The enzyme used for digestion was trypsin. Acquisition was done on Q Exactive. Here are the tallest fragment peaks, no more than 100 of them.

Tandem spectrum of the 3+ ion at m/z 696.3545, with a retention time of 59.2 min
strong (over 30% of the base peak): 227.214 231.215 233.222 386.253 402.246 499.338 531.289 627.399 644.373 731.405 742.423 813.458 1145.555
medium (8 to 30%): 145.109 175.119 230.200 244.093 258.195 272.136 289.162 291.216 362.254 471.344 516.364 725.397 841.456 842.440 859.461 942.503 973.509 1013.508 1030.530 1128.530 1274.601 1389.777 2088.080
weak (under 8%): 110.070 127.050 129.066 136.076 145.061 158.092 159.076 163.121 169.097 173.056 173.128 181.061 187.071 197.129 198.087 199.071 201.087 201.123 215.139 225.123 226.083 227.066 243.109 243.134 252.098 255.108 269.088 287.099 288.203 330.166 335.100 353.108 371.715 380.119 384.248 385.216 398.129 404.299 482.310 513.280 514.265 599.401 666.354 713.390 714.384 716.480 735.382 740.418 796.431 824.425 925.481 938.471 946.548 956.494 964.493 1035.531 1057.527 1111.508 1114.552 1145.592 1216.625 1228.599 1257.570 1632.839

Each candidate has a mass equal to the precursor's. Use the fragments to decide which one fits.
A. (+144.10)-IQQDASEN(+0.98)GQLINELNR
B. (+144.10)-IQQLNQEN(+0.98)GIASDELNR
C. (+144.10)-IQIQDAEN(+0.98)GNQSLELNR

C, that is, (+144.10)-IQIQDAEN(+0.98)GNQSLELNR. The counts of b and y ions that match are 6 for A, 7 for B and 21 for C.

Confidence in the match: high
Fragment ions:
| m/z | ion |
|---|---|
| 742.423 | b5 |
| 731.405 | y6 |
| 386.253 | b2 |
| 499.338 | b3 |
| 644.373 | y5 |
| 531.289 | y4 |
| 813.458 | b6 |
| 402.246 | y3 |
| 1145.555 | y10 |
| 627.399 | b4 |
| 1030.530 | y9 |
| 175.119 | y1 |
| 859.461 | y7 |
| 942.503 | b7 |
| 842.440 | y7-NH3 |
| 145.109 | intact tag |
| 258.195 | b1 |
| 1128.530 | y10-NH3 |
| 973.509 | y8 |
| 289.162 | y2 |
| 272.136 | y2-NH3 |
| 1274.601 | y11 |
| 471.344 | a3 |
| 725.397 | b5-NH3 |
| 230.200 | a1 |
| 841.456 | y7-H2O |
| 1013.508 | y9-NH3 |
| 244.093 | int(QD) |
| 385.216 | y3-NH3 |
| 513.280 | y4-H2O |
| 714.384 | y6-NH3 |
| 287.099 | int(N(+0.98)GN) |
| 201.123 | int(SL) |
| 243.134 | int(LE) |
| 159.076 | int(DA-CO) |
| 514.265 | y4-NH3 |
| 173.128 | int(SL-CO) |
| 158.092 | y1-NH3 |
| 599.401 | a4 |
| 1257.570 | y11-NH3 |
| 796.431 | b6-NH3 |
| 215.139 | int(LE-CO) |
| 1114.552 | b9 |
| 173.056 | int(N(+0.98)G) |
| 187.071 | int(DA) |
| 201.087 | int(AE) |
| 145.061 | int(N(+0.98)G-CO) |
| 482.310 | b3-NH3 |
| 330.166 | int(SLE) |
| 713.390 | y6-H2O |
| 1057.527 | b8 |
| 243.109 | int(NQ) |
| 225.123 | int(LE-H2O) |
| 1228.599 | b10 |
| 925.481 | b7-NH3 |